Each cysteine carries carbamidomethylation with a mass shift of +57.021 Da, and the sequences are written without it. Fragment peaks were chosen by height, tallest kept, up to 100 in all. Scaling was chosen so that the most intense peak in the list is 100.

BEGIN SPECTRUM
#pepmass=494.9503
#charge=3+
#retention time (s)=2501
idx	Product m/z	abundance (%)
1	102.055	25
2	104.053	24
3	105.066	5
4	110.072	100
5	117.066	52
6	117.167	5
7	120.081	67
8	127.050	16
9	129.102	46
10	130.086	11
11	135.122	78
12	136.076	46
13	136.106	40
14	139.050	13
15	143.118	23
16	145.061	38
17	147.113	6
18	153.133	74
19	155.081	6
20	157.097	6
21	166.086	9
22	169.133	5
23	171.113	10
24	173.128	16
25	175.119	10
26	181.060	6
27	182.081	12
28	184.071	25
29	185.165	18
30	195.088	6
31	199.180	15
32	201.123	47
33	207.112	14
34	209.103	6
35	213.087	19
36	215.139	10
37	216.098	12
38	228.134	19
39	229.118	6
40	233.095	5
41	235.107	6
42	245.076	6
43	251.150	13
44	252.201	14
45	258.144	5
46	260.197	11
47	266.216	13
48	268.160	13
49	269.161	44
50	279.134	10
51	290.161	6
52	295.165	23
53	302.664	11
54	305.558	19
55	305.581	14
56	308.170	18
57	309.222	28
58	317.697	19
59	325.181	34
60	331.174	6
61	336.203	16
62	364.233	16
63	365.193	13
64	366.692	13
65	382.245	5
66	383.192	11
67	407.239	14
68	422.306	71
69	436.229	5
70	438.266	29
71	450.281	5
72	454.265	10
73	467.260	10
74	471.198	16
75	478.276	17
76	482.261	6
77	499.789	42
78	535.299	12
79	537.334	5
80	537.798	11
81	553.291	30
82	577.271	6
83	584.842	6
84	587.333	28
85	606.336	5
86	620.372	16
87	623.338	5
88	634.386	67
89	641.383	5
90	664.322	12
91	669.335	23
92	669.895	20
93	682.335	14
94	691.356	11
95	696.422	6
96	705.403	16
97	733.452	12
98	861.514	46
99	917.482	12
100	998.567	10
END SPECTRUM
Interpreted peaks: 153.133 is y1 | 252.201 is y2 | 309.222 is y3 | 422.306 is y4 | 537.334 is y5 | 634.386 is y6 | 317.697 is y6^2 | 733.452 is y7 | 861.514 is y9 | 998.567 is y10 | 499.789 is y10^2 | 584.842 is y12^2 | 641.383 is y13^2 | 669.895 is y14^2 | 145.061 is b2 | 135.122 is y1-H2O | 136.106 is y1-NH3 | 127.050 is b2-H2O | 184.071 is b3-H2O | 467.260 is b6-H2O | 302.664 is b7-H2O^2 | 331.174 is b8-H2O^2 | 366.692 is b9-H2O^2 | 117.066 is a2 | 228.134 is internal GLG | 258.144 is internal SGL | 308.170 is internal GLH | 365.193 is internal GLHG | 383.192 is internal AVPD | 482.261 is internal PDIGV | 110.072 is immonium H
Proposed peptides:
1. GSGLGLHGAVPDIGVK[Label:13C(6)], confident
PTMs: a heavy SILAC label on K16
Chemical formula: C59[13C]6H109N19O20
Precursor error: -0.5 ppm
Bond coverage: 12 of 15
Source protein: AHNAK nucleoprotein (Ahnak, E9Q616)
Location: 5302-5317
Order not shown by the fragments: G1-S2, G5-L6, G8-A9

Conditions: The sample derives from Mus musculus. Sample conditions: treatment: pulsed SILAC heavy lysine diet. Proteins were proteolysed with trypsin. These are HCD spectra.